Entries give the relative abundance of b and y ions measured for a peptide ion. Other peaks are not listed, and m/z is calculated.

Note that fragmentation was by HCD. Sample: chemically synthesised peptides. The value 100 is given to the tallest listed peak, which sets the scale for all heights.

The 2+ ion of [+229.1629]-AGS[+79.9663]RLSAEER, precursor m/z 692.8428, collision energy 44
175.119 100 <y1>
301.207 21 <b1>
304.162 90 <y2>
358.229 15 <b2>
430.733 2 <y7^2+>
433.204 2 <y3>
504.241 6 <y4>
591.273 12 <y5>
704.357 12 <y6>

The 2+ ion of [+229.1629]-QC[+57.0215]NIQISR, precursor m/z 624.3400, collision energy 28
175.119 100 <y1>
262.151 23 <y2>
358.229 66 <b1>
375.235 15 <y3>
503.294 13 <y4>
518.259 12 <b2>
632.302 21 <b3>
730.421 8 <y6>
745.386 23 <b4>
873.445 35 <b5>
890.451 24 <y7>
986.529 21 <b6>
1073.561 19 <b7>

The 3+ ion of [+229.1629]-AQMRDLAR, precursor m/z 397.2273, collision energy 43
175.119 100 <y1>
246.156 21 <y2>
301.207 49 <b1>
358.707 7 <b4^2+>
359.240 36 <y3>
416.221 25 <b5^2+>
429.266 36 <b2>
445.237 3 <y7^2+>
474.267 19 <y4>
560.306 9 <b3>
761.409 1 <y6>
831.434 2 <b5>

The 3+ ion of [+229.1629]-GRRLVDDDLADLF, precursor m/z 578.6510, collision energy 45
166.086 50 <y1>
406.277 11 <b5^2+>
463.790 49 <b6^2+>
521.304 56 <b7^2+>
578.318 81 <y5>
578.817 100 <b8^2+>
635.359 27 <b9^2+>
670.878 11 <b10^2+>
728.391 22 <b11^2+>

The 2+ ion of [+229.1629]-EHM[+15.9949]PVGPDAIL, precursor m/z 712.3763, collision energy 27
245.186 3 <y2>
359.213 1 <b1>
420.218 10 <b5^2+>
448.729 5 <b6^2+>
496.272 7 <b2>
528.303 4 <y5>
554.768 37 <b8^2+>
585.324 7 <y6>
590.287 100 <b9^2+>
643.307 17 <b3>
646.829 44 <b10^2+>
781.445 6 <y8>
839.428 14 <b5>
896.450 5 <b6>
1179.567 2 <b9>

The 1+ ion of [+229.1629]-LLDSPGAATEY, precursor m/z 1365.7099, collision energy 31
343.254 19 <b1>
456.338 16 <b2>
571.365 100 <b3>
658.397 39 <b4>
708.320 15 <y7>
755.450 3 <b5>
795.352 2 <y8>
812.472 13 <b6>
883.509 25 <b7>
954.546 19 <b8>
1055.593 8 <b9>
1184.636 10 <b10>

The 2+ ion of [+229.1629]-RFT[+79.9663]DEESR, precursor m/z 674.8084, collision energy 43
175.119 47 <y1>
262.151 100 <y2>
386.271 26 <b1>
391.194 16 <y3>
520.236 46 <y4>
533.340 3 <b2>

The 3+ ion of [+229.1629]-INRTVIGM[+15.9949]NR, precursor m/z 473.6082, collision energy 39
175.119 100 <y1>
289.162 31 <y2>
307.203 80 <b3^2+>
343.254 43 <b1>
357.727 26 <b4^2+>
407.261 40 <b5^2+>
457.297 34 <b2>
463.803 43 <b6^2+>
492.314 97 <b7^2+>
493.219 37 <y4>
565.831 11 <b8^2+>
606.303 31 <y5>
622.853 14 <b9^2+>
705.371 6 <y6>
806.419 9 <y7>

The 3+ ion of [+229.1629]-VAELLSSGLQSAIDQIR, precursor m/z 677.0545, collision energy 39
175.119 19 <y1>
288.203 6 <y2>
329.239 8 <b1>
400.276 5 <b2>
416.262 37 <y3>
529.318 53 <b3>
531.289 27 <y4>
642.402 100 <b4>
644.373 28 <y5>
715.410 30 <y6>
755.486 45 <b5>
802.442 56 <y7>
842.518 14 <b6>
929.551 7 <b7>
930.500 29 <y8>
986.572 34 <b8>
1043.584 3 <y9>
1099.656 8 <b9>
1100.606 8 <y10>
1187.638 3 <y11>

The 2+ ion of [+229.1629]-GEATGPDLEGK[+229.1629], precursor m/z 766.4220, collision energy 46
287.192 35 <b1>
376.276 20 <y1>
416.234 100 <b2>
433.297 50 <y2>
487.271 48 <b3>
562.340 19 <y3>
588.319 29 <b4>
645.341 20 <b5>
675.424 20 <y4>
742.393 3 <b6>
790.451 3 <y5>
857.420 41 <b7>
887.504 6 <y6>
944.525 7 <y7>
970.504 3 <b8>
1045.573 2 <y8>
1099.547 2 <b9>
1116.610 1 <y9>

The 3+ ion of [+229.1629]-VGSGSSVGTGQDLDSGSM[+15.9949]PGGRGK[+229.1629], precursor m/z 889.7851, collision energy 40
323.714 6 <y4^2+>
329.239 65 <b1>
352.224 2 <y5^2+>
376.276 19 <y1>
386.260 28 <b2>
400.751 58 <y6^2+>
433.297 57 <y2>
473.292 29 <b3>
530.314 25 <b4>
546.295 2 <y9^2+>
589.811 14 <y10^2+>
617.346 46 <b5>
703.441 6 <y5>
703.867 4 <y12^2+>
704.378 100 <b6>
800.494 57 <y6>
803.446 58 <b7>
860.468 45 <b8>
961.515 35 <b9>
1018.537 14 <b10>
1146.595 12 <b11>
1261.622 35 <b12>
1489.733 13 <b14>